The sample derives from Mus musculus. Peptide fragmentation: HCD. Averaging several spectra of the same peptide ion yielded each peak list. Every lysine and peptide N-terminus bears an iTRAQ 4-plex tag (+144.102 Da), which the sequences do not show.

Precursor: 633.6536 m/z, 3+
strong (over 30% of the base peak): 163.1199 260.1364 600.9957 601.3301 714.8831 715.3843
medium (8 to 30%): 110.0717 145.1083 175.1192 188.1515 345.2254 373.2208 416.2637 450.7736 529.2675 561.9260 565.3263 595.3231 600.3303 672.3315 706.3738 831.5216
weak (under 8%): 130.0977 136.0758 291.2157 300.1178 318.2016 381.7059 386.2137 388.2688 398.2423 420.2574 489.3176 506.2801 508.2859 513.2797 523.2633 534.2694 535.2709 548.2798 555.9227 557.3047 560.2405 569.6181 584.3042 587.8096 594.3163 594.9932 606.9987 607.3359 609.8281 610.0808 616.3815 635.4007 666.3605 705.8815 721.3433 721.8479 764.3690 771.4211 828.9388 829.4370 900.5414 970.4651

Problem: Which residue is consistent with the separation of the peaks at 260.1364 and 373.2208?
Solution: The residue mass of leucine or isoleucine (L/I) is 113.0841, which matches the gap of 113.0844.

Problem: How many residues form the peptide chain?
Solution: It has 14 residues.

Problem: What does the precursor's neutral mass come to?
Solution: 1897.939 Da [(m/z − 1.00728) × 3].

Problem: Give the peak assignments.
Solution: 175.1192 [y1] | 635.4007 [y4] | 318.2016 [y4 2+] | 831.5216 [y6] | 416.2637 [y6 2+] | 260.1364 [b1] | 373.2208 [b2] | 557.3047 [b4] | 672.3315 [b5] | 900.5414 [y7-H3PO4] | 450.7736 [y7-H3PO4 2+] | 565.3263 [y9-H3PO4 2+] | 666.3605 [y11-H3PO4 2+] | 714.8831 [y12-H3PO4 2+] | 771.4211 [y13-H3PO4 2+] | 970.4651 [b8-H3PO4] | 345.2254 [a2] | 600.9957 [precursor-H3PO4 3+] | 300.1178 [internal PSD] | 145.1083 [intact tag] | 601.3301 [precursor-H3PO4 3+ 13C] | 715.3843 [y12-H3PO4 2+ 13C]

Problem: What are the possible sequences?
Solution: DIPSDTQS[+79.9663]PVSTKR (confident, 98%)

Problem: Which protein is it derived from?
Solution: Myb-binding protein 1A (Mybbp1a, Q7TPV4), residues 1157 to 1170.